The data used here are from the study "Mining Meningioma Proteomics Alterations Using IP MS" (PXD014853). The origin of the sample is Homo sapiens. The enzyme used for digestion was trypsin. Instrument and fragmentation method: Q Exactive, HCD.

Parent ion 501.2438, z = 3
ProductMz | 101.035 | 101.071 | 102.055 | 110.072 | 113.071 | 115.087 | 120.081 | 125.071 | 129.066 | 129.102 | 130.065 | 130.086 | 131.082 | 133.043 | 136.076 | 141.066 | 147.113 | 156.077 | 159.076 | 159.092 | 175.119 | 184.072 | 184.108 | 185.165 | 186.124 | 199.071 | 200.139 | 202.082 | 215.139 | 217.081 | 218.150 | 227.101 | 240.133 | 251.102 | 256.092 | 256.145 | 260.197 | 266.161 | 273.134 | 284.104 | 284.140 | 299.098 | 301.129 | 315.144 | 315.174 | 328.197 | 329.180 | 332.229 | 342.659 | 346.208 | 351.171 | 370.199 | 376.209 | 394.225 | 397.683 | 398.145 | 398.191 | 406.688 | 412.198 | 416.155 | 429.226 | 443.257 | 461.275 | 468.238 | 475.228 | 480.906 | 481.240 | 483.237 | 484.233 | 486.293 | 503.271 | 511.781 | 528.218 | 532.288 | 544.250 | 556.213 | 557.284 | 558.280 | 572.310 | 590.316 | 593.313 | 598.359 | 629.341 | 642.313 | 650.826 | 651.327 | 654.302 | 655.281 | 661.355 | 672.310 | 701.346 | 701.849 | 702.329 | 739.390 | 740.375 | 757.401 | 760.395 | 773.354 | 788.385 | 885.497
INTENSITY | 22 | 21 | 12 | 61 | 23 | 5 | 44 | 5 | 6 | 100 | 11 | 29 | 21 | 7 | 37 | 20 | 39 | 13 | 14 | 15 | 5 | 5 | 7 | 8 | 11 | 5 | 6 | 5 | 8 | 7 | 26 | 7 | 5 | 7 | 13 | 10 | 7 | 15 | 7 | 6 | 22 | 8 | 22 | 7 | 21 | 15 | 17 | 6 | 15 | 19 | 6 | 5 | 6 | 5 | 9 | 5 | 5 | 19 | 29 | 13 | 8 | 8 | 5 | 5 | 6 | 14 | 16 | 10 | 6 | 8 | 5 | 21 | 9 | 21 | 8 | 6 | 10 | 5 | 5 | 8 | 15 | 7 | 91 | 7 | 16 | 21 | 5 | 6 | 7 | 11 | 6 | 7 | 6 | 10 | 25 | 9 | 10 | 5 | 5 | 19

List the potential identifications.
[Carbamyl]-GTDYHKQPWQAK
Match confidence: 0.85
Runners-up: anything else - 0.15

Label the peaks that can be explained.
b(1) at 101.035, Imm-Q at 101.071, Imm-H at 110.072, y(1)-H2O at 129.102, y(1)-NH3 at 130.086, Imm-Y at 136.076, y(1) at 147.113, Imm-W at 159.092, b(2)-H2O at 184.072, y(2)-H2O at 200.139, b(2) at 202.082, y(2) at 218.150, b(3)-H2O at 299.098, y(5)^2+ at 315.174, y(3)-H2O at 328.197, y(3)-NH3 at 329.180, y(3) at 346.208, QPW internal at 412.198, DYH internal at 416.155, YHK internal at 429.226, PWQA internal at 483.237, y(8)-NH3^2+ at 503.271, y(8)^2+ at 511.781, y(4) at 532.288, DYHK internal at 544.250, YHKQ internal at 557.284, y(9)^2+ at 593.313, y(5) at 629.341, y(10)-NH3^2+ at 642.313, y(10)^2+ at 650.826, y(10)^2+ iso1 at 651.327, y(11)^2+ at 701.346, y(11)^2+ iso1 at 701.849, y(6)-NH3 at 740.375, y(6) at 757.401, y(7) at 885.497

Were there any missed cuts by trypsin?
1, C-terminal to K6.

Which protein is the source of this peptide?
Complement factor B (CFB, P00751), residues 487 to 498.